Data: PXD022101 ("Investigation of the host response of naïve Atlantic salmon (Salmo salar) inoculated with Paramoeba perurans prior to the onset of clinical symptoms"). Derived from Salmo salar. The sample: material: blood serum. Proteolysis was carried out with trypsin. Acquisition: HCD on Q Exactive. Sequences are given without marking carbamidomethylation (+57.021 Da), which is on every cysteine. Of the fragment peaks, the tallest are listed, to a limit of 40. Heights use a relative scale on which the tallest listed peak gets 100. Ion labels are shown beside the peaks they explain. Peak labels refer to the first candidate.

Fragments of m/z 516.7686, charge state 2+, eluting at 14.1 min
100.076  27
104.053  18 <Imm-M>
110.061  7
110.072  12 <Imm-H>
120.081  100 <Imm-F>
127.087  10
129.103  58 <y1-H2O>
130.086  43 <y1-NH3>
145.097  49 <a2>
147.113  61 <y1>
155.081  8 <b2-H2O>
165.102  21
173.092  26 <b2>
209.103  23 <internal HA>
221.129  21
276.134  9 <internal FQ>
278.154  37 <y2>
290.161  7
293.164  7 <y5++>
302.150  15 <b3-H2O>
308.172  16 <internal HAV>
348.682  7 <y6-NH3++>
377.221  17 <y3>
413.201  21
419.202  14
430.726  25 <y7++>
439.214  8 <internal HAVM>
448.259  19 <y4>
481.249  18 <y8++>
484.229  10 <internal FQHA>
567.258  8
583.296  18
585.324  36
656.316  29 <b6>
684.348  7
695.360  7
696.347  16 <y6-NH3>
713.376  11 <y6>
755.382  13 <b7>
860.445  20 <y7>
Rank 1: ATFQHAVMK - very strong
PTMs: none
Formula: C46H73N13O12S
Monoisotopic mass: 1031.5222 Da
Precursor mass error: +0.4 ppm
Share of listed intensity explained: 77%
Backbone bonds with an ion: 8 of 8
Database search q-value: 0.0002
Taxon: Salmo salar